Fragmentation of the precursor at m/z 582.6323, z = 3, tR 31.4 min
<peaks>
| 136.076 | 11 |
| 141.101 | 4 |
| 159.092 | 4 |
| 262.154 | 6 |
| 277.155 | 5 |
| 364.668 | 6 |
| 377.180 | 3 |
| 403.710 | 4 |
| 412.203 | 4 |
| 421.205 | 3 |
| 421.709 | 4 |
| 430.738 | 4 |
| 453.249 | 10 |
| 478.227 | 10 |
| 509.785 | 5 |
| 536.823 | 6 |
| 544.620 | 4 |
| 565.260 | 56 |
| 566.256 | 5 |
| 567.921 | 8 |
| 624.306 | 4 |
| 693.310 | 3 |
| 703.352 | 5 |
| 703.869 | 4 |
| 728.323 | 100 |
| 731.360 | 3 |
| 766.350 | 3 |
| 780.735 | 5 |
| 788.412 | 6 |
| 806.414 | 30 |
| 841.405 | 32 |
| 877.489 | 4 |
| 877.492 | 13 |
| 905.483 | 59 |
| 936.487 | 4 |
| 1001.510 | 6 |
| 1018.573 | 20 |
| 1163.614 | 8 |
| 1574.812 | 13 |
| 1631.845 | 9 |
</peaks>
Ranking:
1. VGLHGLDNVLYSTDSR 90%
PTMs: none | Calculated mass: 1744.8744 Da | Precursor mass error: +0.4 ppm | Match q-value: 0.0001 | Precursor neutral mass: 1744.875 Da | Stretches of unproven order: V1-N8, S15-R16
Annotation: 262.154 y2, 377.180 y3, 478.227 y4, 565.260 y5, 728.323 y6, 364.668 y6^2, 841.405 y7, 421.205 y7^2, 806.414 b8, 403.710 b8^2, 905.483 b9, 453.249 b9^2, 1018.573 b10, 509.785 b10^2, 412.203 y7-18^2, 788.412 b8-18, 1163.614 b11-18, 877.492 a9, 277.155 LY internal, 136.076 imm(Y)

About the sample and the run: Source organism: Actinidia chinensis. Experimental condition: material: extracellular vesicles from pollen; treatment: germinated pollen; medium: germination medium (10% sucrose, boric acid, calcium nitrate). Peptides were produced with trypsin as the protease. The peptides were measured on TripleTOF 6600.